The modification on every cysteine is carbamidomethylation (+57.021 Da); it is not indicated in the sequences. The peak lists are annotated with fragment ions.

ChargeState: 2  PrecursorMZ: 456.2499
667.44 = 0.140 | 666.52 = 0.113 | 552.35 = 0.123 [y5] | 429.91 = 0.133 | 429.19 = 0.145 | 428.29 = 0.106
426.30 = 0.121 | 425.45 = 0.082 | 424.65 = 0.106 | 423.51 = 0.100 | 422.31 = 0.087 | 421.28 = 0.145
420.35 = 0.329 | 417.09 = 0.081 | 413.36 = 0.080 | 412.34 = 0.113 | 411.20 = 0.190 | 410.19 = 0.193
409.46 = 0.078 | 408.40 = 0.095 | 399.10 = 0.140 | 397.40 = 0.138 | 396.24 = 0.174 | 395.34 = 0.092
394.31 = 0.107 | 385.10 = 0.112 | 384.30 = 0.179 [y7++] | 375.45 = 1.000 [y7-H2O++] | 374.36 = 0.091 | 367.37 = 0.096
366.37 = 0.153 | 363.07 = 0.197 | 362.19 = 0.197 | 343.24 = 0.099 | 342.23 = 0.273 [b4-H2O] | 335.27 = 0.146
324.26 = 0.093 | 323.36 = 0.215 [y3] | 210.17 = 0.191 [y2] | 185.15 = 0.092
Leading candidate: GSSQTQLGK(+6) (95%)
Calculated mass: 910.4815 Da; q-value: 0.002; Source protein: [PIN+] prion protein RNQ1 (RNQ1, P25367); Residues the ladder does not order: G1-S2, S3-Q4, T5-Q6, G8-K9

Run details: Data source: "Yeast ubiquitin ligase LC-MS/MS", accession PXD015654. The biological material was derived from Saccharomyces cerevisiae. Conditions of this sample: material: cells; medium: synthetic complete medium (SILAC light/heavy); time: early logarithmic phase. The proteins were cleaved with trypsin. Instrument: LTQ Orbitrap Velos; fragmentation: CID. Fragment masses are of low resolution, good to about 0.5 m/z.